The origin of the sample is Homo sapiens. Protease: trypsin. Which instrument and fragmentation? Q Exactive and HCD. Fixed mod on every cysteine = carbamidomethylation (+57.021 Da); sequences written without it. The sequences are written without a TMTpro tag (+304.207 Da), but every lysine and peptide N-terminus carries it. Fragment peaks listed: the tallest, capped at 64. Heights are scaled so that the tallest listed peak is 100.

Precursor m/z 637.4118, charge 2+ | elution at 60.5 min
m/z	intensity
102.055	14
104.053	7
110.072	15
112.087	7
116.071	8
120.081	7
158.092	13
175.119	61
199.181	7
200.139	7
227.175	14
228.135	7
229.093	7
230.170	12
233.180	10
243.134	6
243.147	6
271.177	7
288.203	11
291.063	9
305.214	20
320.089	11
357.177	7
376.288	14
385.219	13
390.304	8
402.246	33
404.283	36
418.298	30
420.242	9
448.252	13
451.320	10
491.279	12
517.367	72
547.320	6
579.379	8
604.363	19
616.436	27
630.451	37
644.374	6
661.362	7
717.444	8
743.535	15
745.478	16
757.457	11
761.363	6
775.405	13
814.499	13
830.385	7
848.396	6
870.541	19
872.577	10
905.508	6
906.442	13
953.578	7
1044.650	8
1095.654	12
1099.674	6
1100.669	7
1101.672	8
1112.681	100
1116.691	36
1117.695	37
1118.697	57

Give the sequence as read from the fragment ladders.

In neutral form, the 2+ precursor at m/z 637.4118 has a mass of 1272.809 Da.

Here is the y series, read from the C-terminus and starting from water plus a proton (19.018):
y1 175.119: +156.101 = R
y2 288.203: +113.084 = L/I
y3 402.246: +114.043 = N
y5 644.374: +242.128 = a gap that could be E + L/I
y6 757.457: +113.083 = L/I
y7 870.541: +113.084 = L/I
Last y ion to MH+: 403.28 = V with the terminal +304.21

The b series is read from the N-terminus and starts from a proton (1.007):
b1 404.283: +403.276 = V with the terminal +304.21
b2 517.367: +113.084 = L/I
b3 630.451: +113.084 = L/I
b4 743.535: +113.084 = L/I
b5 872.577: +129.042 = E
Going from the last b ion to the whole peptide (MH+ minus water): 383.23 = a gap, not read here

The matched peptide is VILLENLR, calculated mass 1272.809 Da. The ladders do not distinguish L from I.

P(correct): 0.99
Assignments: 102.06 immonium E; 112.09 immonium R-NH3; 158.09 y1-NH3; 175.12 y1; 271.18 y2-NH3; 288.20 y2; 305.21 tag ion; 357.18 internal LEN; 376.29 a1; 385.22 y3-NH3; 402.25 y3; 404.28 b1; 517.37 b2; 630.45 b3; 644.37 y5; 743.54 b4; 757.46 y6; 870.54 y7; 872.58 b5